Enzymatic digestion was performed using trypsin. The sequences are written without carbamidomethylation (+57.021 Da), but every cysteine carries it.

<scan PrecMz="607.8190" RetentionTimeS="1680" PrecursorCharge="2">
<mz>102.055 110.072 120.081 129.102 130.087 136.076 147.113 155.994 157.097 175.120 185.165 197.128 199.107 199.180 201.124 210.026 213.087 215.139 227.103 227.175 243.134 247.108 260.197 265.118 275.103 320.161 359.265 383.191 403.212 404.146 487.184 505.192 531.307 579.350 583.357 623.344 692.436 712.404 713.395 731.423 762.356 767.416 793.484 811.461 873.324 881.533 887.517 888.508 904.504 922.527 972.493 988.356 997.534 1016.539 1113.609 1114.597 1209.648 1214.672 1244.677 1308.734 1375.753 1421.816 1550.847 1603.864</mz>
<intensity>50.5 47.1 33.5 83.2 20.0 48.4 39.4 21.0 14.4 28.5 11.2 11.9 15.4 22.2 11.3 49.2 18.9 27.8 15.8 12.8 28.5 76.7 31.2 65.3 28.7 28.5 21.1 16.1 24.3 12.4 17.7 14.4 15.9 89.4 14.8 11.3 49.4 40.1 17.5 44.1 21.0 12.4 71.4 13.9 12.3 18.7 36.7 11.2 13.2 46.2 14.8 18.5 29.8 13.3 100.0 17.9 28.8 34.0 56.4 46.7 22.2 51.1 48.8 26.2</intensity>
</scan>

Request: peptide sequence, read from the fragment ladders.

The precursor is at m/z 607.8190, its charge is 2+, and its neutral mass is 1213.623 Da.

From the C-terminus, the y series, with water plus one proton (19.018) as its origin:
y1 147.113: +128.095 = K
y2 260.197: +113.084 = L/I
y3 359.265: +99.068 = V
y5 579.350: +220.085 = a gap (could be G + Y, in either order)
y6 692.436: +113.086 = L/I
y7 793.484: +101.048 = T
y8 922.527: +129.043 = E
Taking the last y ion from MH+ leaves 292.10 = a gap (could be E + Y, in either order)

These singly charged ions give only part of the sequence: [292.10]ETL[220.085]VLK. L is written for L/I.

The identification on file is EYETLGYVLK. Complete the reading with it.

EY accounts for the 292.10 gap (calc. 292.106).
GY accounts for the 220.085 gap (calc. 220.085).
The peptide's calculated mass is 1213.623 Da.

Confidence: secure, 99%
Fragment assignments: 102.06 (a1), 129.10 (y1-H2O), 130.09 (y1-NH3), 136.08 (immonium Y), 147.11 (y1), 260.20 (y2), 265.12 (a2), 275.10 (b2-H2O), 320.16 (internal GYV), 359.27 (y3), 404.15 (b3-H2O), 505.19 (b4-H2O), 579.35 (y5), 692.44 (y6), 793.48 (y7), 922.53 (y8)
Further peaks fit a co-eluting peptide: LRELAEVADKHLVEITTPEGVSIKPMR, charge 5, m/z 607.14; its peaks: 175.12 (y1), 403.21 (y3), 531.31 (y4), 583.36 (b5), 712.40 (b6), 731.42 (y6), 887.52 (y8), 997.53 (b9), 1113.61 (y10)